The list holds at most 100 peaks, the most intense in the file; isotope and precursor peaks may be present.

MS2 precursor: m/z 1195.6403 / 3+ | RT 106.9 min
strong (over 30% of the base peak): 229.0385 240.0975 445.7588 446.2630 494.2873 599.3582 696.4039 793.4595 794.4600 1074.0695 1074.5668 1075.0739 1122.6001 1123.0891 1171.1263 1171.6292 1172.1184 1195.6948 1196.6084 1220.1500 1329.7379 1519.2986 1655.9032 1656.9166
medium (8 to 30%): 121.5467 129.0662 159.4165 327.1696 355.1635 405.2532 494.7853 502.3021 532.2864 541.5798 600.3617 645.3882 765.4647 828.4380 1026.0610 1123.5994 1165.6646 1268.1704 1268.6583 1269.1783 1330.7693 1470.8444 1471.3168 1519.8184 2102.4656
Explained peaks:
645.3882 y7
1329.7379 y15
1655.9032 y18
828.4380 y18^2
1074.0695 y23^2
1122.6001 y24^2
1171.1263 y25^2
1268.1704 y27^2
355.1635 b3
240.0975 b2-H2O
327.1696 a3
405.2532 int(PPPL)
502.3021 int(PPPPL)
599.3582 int(PPPPPL)
600.3617 int(PPPPPL)+i
1074.5668 y23^2+i
1075.0739 y23^2+2i
1171.6292 y25^2+i
1656.9166 y18+i
Proposed peptides:
1) [Acetyl]-SQPPPPPPPLPPPPPPPEAPQTPSSLASAAASGGLLK [tentative]
Precursor neutral mass: 3583.899 Da

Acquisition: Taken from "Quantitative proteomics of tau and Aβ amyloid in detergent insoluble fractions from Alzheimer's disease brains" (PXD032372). organism=Homo sapiens. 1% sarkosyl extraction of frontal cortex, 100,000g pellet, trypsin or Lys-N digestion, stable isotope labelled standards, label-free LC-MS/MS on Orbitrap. The sample: material: frontal cortex; clinical group: Alzheimer's disease. Peptides were produced with trypsin as the protease. The instrument in this experiment was Orbitrap Eclipse; ions were fragmented by HCD.